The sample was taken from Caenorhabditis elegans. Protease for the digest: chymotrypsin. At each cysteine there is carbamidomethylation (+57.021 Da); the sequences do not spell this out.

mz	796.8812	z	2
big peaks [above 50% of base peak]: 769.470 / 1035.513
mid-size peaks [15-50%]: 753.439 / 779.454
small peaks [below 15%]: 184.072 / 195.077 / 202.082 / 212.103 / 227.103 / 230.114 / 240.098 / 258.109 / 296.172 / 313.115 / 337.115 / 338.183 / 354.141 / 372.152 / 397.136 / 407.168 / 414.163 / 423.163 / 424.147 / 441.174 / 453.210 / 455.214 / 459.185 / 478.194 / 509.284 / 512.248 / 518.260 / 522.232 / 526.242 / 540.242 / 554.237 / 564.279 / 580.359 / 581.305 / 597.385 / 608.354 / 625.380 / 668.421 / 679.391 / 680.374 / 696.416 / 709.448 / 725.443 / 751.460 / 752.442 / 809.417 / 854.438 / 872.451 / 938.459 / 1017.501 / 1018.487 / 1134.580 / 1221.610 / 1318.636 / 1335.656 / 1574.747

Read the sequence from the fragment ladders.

Neutral precursor mass: 1591.748 Da, from m/z 796.8812 at charge 2+.

y ladder from the C-terminus, baseline water + proton = 19.018:
y2 338.183: +319.165 = tentatively R + Y, order unknown
y3 453.210: +115.027 = D
y4 581.305: +128.095 = K
y5 680.374: +99.069 = V
y6 809.417: +129.043 = E
y7 938.459: +129.042 = E
y8 1035.513: +97.054 = P
y9 1134.580: +99.067 = V
y10 1221.610: +87.030 = S
y11 1335.656: +114.046 = N
Step from the last y ion to MH+: 257.10 = tentatively A + W, or C(+57.02) + P, or E + Q, order unknown

b series (read from the N-terminus; start 1.007, a proton):
b2 258.109: +257.102 = tentatively A + W, or C(+57.02) + P, or E + Q, order unknown
b3 372.152: +114.043 = N
b4 459.185: +87.033 = S

Partial sequence: [gap 257.102]NSVPEEVKD[gap 319.165].

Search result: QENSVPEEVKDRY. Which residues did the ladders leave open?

257.102 = QE (calculated 257.101)
319.165 = RY (calculated 319.164)
Its calculated mass is 1591.748 Da, and the precursor gives 1591.748.

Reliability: 99%
What each peak is:
m/z 230.114: a2
m/z 240.098: b2-H2O
m/z 258.109: b2
m/z 338.183: y2
m/z 354.141: b3-H2O
m/z 372.152: b3
m/z 441.174: b4-H2O
m/z 453.210: y3
m/z 455.214: internal VPEE
m/z 459.185: b4
m/z 518.260: y8(2+)
m/z 540.242: b5-H2O
m/z 564.279: y4-NH3
m/z 581.305: y4
m/z 680.374: y5
m/z 809.417: y6
m/z 938.459: y7
m/z 1017.501: y8-H2O
m/z 1018.487: y8-NH3
m/z 1035.513: y8
m/z 1134.580: y9
m/z 1221.610: y10
m/z 1318.636: y11-NH3
m/z 1335.656: y11